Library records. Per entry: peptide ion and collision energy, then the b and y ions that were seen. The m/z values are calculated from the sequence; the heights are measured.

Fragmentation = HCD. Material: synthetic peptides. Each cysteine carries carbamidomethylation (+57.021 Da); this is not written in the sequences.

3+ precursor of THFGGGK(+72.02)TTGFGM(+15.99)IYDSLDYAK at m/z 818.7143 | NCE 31
147.113 84 y1
218.150 19 y2
239.114 70 b2
379.185 34 b7++
381.213 29 y3
386.182 13 b3
487.727 7 y8++
496.240 37 y4
508.743 12 b10++
609.324 5 y5
610.788 26 b12++
617.787 21 y10++
684.306 64 b13++
696.356 65 y6
748.342 17 y13++
757.363 68 b7
811.383 52 y7
822.380 5 b15++
858.410 12 b8
959.458 4 b9
974.447 100 y8
1006.469 8 y18++
1016.480 48 b10
1087.531 40 y9
1108.514 21 y20++
1163.548 27 b11
1220.569 5 b12
1291.588 24 y11
1495.677 5 y13
1596.725 3 y14
1697.773 5 y15

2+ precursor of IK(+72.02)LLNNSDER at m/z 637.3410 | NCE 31
175.119 17 y1
304.162 23 y2
314.207 60 b2
419.188 5 y3
427.292 24 b3
428.250 1 b7++
506.221 3 y4
540.376 3 b4
580.799 7 y9++
620.263 15 y5
734.306 22 y6
768.461 1 b6
847.390 58 y7
855.493 1 b7
960.474 100 y8
1160.591 9 y9

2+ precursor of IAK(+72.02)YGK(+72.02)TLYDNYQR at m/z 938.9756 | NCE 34
175.119 24 y1
185.128 8 b2
303.178 12 y2
385.245 67 b3
466.241 7 y3
548.308 3 b4
580.284 68 y4
605.329 2 b5
695.311 23 y5
858.374 40 y6
971.458 32 y7
1072.506 63 y8
1272.622 21 y9
1329.643 100 y10
1492.707 70 y11
1692.823 4 y12
1763.860 3 y13

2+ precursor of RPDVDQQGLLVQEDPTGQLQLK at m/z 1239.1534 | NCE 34
147.113 10 y1
254.161 21 b2
260.197 20 y2
369.188 26 b3
388.255 13 y3
501.340 14 y4
583.283 53 b5
686.420 15 y6
711.342 7 b6
839.401 9 b7
884.520 100 y8
896.422 14 b8
999.547 8 y9
1009.506 25 b9
1122.590 35 b10
1221.659 39 b11
1256.648 9 y11
1349.717 19 b12
1478.760 25 b13
1593.787 75 b14

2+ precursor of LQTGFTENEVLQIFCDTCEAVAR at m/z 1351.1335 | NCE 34
175.119 30 y1
242.150 22 b2
246.156 13 y2
343.198 5 b3
345.224 9 y3
400.219 4 b4
416.262 19 y4
545.304 13 y5
547.287 3 b5
705.335 9 y6
777.378 3 b7
806.383 58 y7
921.409 21 y8
1020.463 8 b9
1081.440 35 y9
1119.532 7 b10
1228.509 100 y10
1232.616 4 b11
1341.593 50 y11
1469.651 51 y12
1582.735 65 y13
1681.804 25 y14
1810.846 8 y15
1924.889 11 y16

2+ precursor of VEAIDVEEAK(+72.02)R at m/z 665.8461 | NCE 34
175.119 12 y1
229.118 79 b2
300.155 62 b3
375.235 4 y2
413.239 2 b4
446.272 14 y3
528.266 3 b5
575.315 17 y4
704.357 42 y5
803.426 38 y6
918.453 100 y7
1031.537 30 y8
1102.574 57 y9
1231.616 6 y10

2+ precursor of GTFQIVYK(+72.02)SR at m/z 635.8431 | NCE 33
159.076 3 b2
175.119 18 y1
262.151 11 y2
306.145 2 b3
362.703 1 y5++
434.203 7 b4
462.267 17 y3
547.287 3 b5
625.330 61 y4
724.399 100 y5
837.483 72 y6
965.541 27 y7
1112.610 8 y8

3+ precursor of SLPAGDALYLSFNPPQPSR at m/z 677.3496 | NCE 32
175.119 28 y1
180.106 1 y3++
201.123 30 b2
244.135 2 y4++
292.661 4 y5++
298.176 7 b3
341.188 46 y6++
359.204 27 y3
369.213 7 b4
426.235 3 b5
541.262 1 b6
584.315 33 y5
653.333 6 y11++
681.368 100 y6
725.383 1 b8
795.411 29 y7
831.418 1 y15++
866.936 3 y16++
888.446 5 b9
915.463 2 y17++
942.479 14 y8
1029.511 7 y9
1142.595 4 y10
1305.659 5 y11

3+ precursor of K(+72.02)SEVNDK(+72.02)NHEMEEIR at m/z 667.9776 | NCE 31
175.119 100 y1
288.155 28 b2
288.203 62 y2
339.168 1 y5++
373.172 15 b6++
417.198 33 b3
417.246 10 y3
516.266 11 b4
529.240 10 y8++
598.781 1 b9++
629.298 32 y9++
677.329 36 y5
686.812 15 y10++
743.833 23 y11++
745.336 1 b6
793.367 51 y12++
806.371 27 y6
857.889 24 y13++
901.405 71 y14++
943.430 21 y7
1059.495 13 b8
1196.554 1 b9
1257.589 1 y9
1486.659 2 y11